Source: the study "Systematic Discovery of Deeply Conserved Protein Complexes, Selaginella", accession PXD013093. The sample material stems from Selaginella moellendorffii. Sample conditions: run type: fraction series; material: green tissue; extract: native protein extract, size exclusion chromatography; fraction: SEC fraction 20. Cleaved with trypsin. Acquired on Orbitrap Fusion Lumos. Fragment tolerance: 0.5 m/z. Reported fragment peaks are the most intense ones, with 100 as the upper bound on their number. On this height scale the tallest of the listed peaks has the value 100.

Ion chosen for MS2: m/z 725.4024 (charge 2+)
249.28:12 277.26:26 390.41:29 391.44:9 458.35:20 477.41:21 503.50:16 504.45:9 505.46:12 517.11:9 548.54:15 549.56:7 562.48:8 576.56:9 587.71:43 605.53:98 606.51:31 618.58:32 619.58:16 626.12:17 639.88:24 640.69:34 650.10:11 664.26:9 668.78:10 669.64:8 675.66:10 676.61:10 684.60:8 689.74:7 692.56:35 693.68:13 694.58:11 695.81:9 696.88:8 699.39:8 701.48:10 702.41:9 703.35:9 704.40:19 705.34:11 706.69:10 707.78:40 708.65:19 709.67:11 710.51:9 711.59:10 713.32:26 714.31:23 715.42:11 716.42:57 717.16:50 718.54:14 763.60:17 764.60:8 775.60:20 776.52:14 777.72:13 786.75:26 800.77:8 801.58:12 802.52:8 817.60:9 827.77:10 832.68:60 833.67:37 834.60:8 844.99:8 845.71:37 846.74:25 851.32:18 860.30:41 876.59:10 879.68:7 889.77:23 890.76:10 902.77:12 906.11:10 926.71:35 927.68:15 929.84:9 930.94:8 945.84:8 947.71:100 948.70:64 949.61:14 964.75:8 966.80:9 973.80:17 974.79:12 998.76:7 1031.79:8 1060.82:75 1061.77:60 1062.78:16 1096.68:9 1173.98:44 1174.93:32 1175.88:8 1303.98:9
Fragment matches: 477.41 y_5, 548.54 y_6 +A, 605.53 y_7 +G, 718.54 y_8 +I, 775.60 y_9 +G, 832.68 y_10 +G, 947.71 y_11 +D, 1060.82 y_12 +I, 1173.98 y_13 +I, 587.71 y_13^2+, 277.26 b_2 +LY, 390.41 b_3 +I, 503.50 b_4 +I, 618.58 b_5 +D, 675.66 b_6 +G, 845.71 b_8 +GI, 902.77 b_9 +G, 973.80 b_10 +A, 1303.98 b_14, 827.77 b_8-H2O, 249.28 a_2, 716.42 precursor-H2O^2+, 391.44 b_3 isotope, 549.56 y_6 isotope, 606.51 y_7 isotope, 619.58 b_5 isotope, 833.67 y_10 isotope, 846.74 b_8 isotope, 948.70 y_11 isotope, 974.79 b_10 isotope, 1061.77 y_12 isotope, 1174.93 y_13 isotope
Putative peptide: LYIIDGGIGAGSSVK
Conf.: secure, 99%
PTMs: none | Formula: C65H108N16O21 | Monoisotopic mass: 1448.7875 Da | Error: +1.9 ppm | From protein: AP2/ERF domain-containing protein (SELMODRAFT_446761, D8SU30) | Observed mass: 1448.790 Da | Residues whose order the peaks leave open: L1-Y2, G11-V14